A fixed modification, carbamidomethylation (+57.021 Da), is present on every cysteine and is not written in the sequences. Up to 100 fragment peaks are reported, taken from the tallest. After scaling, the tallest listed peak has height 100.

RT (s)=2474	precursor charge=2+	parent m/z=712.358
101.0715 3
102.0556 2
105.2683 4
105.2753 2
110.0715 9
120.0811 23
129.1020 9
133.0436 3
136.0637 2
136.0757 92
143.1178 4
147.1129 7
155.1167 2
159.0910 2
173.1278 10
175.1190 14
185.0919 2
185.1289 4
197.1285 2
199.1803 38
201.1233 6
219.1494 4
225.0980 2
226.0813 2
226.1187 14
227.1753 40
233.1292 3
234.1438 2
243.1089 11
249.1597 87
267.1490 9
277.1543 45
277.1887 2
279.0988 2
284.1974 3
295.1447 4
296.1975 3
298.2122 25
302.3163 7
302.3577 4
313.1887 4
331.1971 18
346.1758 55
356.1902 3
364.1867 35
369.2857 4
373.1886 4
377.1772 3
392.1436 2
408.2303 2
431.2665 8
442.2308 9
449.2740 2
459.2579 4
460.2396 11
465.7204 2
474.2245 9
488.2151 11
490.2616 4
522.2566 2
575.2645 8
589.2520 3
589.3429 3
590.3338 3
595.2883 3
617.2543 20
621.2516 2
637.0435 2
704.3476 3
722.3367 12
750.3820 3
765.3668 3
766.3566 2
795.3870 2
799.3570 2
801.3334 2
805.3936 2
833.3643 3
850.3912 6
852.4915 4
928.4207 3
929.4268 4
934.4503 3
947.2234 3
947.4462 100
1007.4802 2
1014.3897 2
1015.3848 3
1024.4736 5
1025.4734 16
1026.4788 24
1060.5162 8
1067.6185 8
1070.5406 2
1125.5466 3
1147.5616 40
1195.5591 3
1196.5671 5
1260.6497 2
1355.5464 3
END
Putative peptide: YLSLPQFDEPSK (99%)
Modified residues: none
Elemental formula: C66H98N14O21
Monoisotopic mass: 1422.7031 Da
Matched intensity: 65%
Bonds covered: 11 of 11
Residues the ladder does not order: none
Ions assigned: 101.0715 [imm. Q], 102.0556 [imm. E], 120.0811 [imm. F], 129.1020 [y1-H2O], 136.0757 [imm. Y], 147.1129 [y1], 173.1278 [int. LS-CO], 185.0919 [int. PS], 201.1233 [int. LS], 226.1187 [int. PQ], 234.1438 [y2], 249.1597 [a2], 277.1543 [b2], 313.1887 [y3-H2O], 331.1971 [y3], 346.1758 [b3-H2O], 364.1867 [b3], 373.1886 [int. PQF], 392.1436 [int. FDE], 442.2308 [y4-H2O], 459.2579 [b4-H2O], 460.2396 [y4], 474.2245 [y8 2+], 488.2151 [int. PQFD], 522.2566 [y9-NH3 2+], 575.2645 [y5], 617.2543 [int. PQFDE], 722.3367 [y6], 833.3643 [y7-NH3], 850.3912 [y7], 929.4268 [y8-H2O], 947.4462 [y8], 1060.5162 [y9], 1147.5616 [y10], 1260.6497 [y11]

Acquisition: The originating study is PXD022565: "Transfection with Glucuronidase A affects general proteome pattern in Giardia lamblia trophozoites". Sampled organism(s): Giardia duodenalis assemblage B. The sample: strain: WBC6; material: trophozoites; genotype: wild type (untransfected); medium: modified TYI-S-33. Enzyme used for proteolysis: trypsin. Spectra were recorded on Q Exactive HF using HCD fragmentation.